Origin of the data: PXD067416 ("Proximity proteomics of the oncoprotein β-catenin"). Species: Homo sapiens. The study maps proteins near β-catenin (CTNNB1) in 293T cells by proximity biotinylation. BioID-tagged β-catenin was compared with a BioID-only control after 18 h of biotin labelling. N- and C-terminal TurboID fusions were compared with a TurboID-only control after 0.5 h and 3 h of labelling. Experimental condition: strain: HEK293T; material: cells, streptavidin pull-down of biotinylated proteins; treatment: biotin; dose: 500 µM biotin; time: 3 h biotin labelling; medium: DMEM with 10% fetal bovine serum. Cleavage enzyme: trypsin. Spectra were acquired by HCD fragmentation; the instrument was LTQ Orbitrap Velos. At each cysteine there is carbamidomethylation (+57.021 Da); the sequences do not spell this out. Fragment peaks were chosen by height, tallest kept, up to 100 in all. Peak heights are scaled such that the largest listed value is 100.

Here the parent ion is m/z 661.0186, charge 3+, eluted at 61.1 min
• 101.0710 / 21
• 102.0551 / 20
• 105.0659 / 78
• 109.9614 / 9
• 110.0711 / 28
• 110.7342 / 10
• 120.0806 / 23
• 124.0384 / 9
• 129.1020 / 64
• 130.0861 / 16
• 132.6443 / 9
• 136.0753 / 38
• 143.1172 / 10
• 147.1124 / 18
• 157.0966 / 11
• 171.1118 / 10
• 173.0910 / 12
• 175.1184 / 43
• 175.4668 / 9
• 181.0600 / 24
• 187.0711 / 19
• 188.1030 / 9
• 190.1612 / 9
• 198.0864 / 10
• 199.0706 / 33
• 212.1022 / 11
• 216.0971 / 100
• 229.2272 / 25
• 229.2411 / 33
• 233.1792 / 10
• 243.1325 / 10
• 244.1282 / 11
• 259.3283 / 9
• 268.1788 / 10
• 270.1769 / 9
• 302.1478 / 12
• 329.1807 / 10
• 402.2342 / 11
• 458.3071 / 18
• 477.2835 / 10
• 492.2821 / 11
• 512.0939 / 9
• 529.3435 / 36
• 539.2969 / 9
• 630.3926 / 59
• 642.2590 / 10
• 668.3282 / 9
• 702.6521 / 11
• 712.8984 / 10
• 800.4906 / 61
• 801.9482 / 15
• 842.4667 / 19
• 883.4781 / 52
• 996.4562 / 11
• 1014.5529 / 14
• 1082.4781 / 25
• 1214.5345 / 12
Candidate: SQYTTGRGSSGVGLTAAVLR
Confidence: high, 90%
Modifications: none; Molecular formula: C83H141N27O29; Backbone bonds with an ion: 8 of 19; Source protein: DNA replication licensing factor MCM7 (MCM7, P33993); Location: 401-420; Species: Homo sapiens
Peak assignments: 101.0710 = immonium Q | 129.1020 = int GV-CO | 136.0753 = immonium Y | 143.1172 = int GL-CO | 157.0966 = int GV | 171.1118 = int GL | 173.0910 = int TA | 175.1184 = y1 | 188.1030 = a2 | 198.0864 = b2-H2O | 199.0706 = b2-NH3 | 216.0971 = b2 | 244.1282 = int SGV | 458.3071 = y4 | 529.3435 = y5 | 630.3926 = y6 | 800.4906 = y8 | 801.9482 = y17²⁺ | 883.4781 = y18²⁺ | 1082.4781 = b11